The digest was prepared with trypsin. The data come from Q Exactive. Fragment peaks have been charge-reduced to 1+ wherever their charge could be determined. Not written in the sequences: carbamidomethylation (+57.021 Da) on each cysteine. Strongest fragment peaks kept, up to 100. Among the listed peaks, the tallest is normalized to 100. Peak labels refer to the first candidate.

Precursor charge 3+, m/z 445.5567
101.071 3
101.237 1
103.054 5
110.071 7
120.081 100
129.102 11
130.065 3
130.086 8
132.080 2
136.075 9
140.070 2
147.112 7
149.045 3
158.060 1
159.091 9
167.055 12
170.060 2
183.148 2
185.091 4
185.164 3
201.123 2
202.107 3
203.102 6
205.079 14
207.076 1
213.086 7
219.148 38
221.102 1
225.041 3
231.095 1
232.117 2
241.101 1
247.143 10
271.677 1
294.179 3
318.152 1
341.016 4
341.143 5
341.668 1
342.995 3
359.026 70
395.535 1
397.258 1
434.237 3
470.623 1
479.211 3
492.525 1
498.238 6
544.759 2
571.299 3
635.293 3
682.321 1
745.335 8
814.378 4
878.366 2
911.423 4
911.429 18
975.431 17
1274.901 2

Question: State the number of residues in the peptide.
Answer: Its length is 11 residues.

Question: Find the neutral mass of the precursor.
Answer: Result 1333.648 Da; calc: (m/z − 1.00728) × 3.

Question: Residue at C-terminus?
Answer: The residue is lysine (K).

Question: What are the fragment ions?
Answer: {"imm(Q)": 101.071, "imm(H)": 110.071, "imm(F)": 120.081, "y1-H2O": 129.102, "y1-NH3": 130.086, "y1": 147.112, "internal-PD-CO": 185.091, "internal-PD": 213.086, "a2": 219.148, "b2": 247.143, "y2": 294.179, "y5++": 318.152, "internal-PDQ": 341.143, "y4-CH4SO": 434.237, "y8-H2O++": 479.211, "y4": 498.238, "y9++": 544.759, "y5-CH4SO": 571.299, "y5": 635.293, "y7-CH4SO": 814.378, "y7": 878.366, "y8-CH4SO": 911.429, "y8": 975.431}

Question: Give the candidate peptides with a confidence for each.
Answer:
1. FVLPDQHGM(ox)FK 99%

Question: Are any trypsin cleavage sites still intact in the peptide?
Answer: None present.